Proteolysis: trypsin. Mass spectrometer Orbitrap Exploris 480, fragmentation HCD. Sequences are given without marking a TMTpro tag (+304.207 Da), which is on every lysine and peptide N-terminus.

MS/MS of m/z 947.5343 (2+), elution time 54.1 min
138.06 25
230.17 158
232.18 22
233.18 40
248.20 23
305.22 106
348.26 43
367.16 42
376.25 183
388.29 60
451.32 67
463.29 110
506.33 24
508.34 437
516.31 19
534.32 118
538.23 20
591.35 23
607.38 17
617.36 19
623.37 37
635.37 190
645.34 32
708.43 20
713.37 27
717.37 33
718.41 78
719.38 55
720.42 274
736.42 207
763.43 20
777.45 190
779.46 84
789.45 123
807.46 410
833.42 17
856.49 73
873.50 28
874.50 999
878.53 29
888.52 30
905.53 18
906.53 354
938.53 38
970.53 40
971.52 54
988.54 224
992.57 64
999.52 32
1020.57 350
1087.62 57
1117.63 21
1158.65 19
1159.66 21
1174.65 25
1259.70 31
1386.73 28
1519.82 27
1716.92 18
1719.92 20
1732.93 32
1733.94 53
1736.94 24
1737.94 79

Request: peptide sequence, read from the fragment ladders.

Neutral mass 1893.054 Da (precursor m/z 947.5343, 2+).

y ladder, read from the C-terminal end, beginning with water plus a proton (19.018):
y1 451.32: +432.30 = K(+304.21)
y2 508.34: +57.02 = G
y3 623.37: +115.03 = D
y4 720.42: +97.05 = P
y5 777.45: +57.03 = G
y6 874.50: +97.05 = P
y7 988.54: +114.04 = N
y8 1087.62: +99.08 = V
y9 1158.65: +71.03 = A
y10 1259.70: +101.05 = T
The last y ion falls 634.36 short of MH+, which corresponds to a gap of unknown composition

b series | from N-terminus | start H+ (1.007):
b1 376.25: +375.24 = A with the terminal +304.21
b2 463.29: +87.04 = S
b3 534.32: +71.03 = A
b4 635.37: +101.05 = T
b5 736.42: +101.05 = T
b6 807.46: +71.04 = A
b7 906.53: +99.07 = V
b8 1020.57: +114.04 = N
b9 1117.63: +97.06 = P
b10 1174.65: +57.02 = G
b12 1386.73: +212.08 = tentatively D + P, order unknown
MH+ - H2O - last b ion: 489.32 = tentatively G + K(+304.21), order unknown

The assignment is ASATTAVNPGPDGK, and calculation gives its mass as 1893.045 Da.

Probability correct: 99%
Fragment ions: y1 (451.32), y2 (508.34), y3 (623.37), y4 (720.42), y5 (777.45), y6 (874.50), y7 (988.54), y8 (1087.62), y9 (1158.65), y10 (1259.70), b1 (376.25), b2 (463.29), b3 (534.32), b4 (635.37), b5 (736.42), b6 (807.46), b7 (906.53), b8 (1020.57), b9 (1117.63), b10 (1174.65), b12 (1386.73), y6-H2O (856.49), y7-H2O (970.53), y7-NH3 (971.52), b3-H2O (516.31), b4-H2O (617.36), b5-H2O (718.41), b6-H2O (789.45), b7-H2O (888.52), a1 (348.26), a3 (506.33), a4 (607.38), a5 (708.43), a6 (779.46), a7 (878.53), a8 (992.57), p-H2O++ (938.53), PGPD internal (367.16), tag ion (305.22), y9 isotope (1159.66)